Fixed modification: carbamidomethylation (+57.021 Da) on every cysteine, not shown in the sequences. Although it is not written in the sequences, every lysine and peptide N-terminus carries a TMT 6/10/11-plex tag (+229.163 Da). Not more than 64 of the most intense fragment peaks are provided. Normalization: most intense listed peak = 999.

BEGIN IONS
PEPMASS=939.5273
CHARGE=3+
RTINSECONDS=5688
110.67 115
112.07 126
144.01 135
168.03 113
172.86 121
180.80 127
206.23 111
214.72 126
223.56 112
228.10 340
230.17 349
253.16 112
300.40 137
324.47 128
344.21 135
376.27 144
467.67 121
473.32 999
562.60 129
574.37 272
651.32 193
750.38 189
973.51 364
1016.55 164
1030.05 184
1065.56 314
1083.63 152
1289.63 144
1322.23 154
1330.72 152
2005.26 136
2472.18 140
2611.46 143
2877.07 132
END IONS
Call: GGGYSVLIREGLTCPVGIALTPK, 0.90
Modified residues: only the fixed ones
Calculated monoisotopic mass: 2815.6036 Da
Intensity explained: 51%
Backbone bonds with an ion: 9 of 22
From protein: E3 ubiquitin-protein ligase TRIM32 (Trim32, Q8CH72)
Location: 607-629
Taxon: Mus musculus
Neutral mass: 2815.560 Da
Stretches of unproven order: G1-G2, G3-S5, L7-G17
Fragment assignments: 230.17 -> whole tag | 344.21 -> b2 | 376.27 -> y1 | 473.32 -> y2 | 574.37 -> y3 | 651.32 -> b5 | 750.38 -> b6 | 973.51 -> b17(2+) | 1030.05 -> b18(2+) | 1065.56 -> b19(2+) | 1083.63 -> y18(2+)

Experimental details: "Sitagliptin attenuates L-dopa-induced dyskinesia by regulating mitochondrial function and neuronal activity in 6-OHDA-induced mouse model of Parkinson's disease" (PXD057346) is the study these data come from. Sample origin: Mus musculus. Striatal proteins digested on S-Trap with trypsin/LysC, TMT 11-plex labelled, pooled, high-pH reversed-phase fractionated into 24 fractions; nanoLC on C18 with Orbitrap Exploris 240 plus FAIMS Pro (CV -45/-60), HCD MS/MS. Recorded for this sample: run type: fraction series; material: striatum; mixed conditions: vehicle + L-dopa and sitagliptin + L-dopa; fraction: fraction 01. Protease for the digest: trypsin. Note that the data were acquired on Orbitrap Exploris 240 with HCD fragmentation.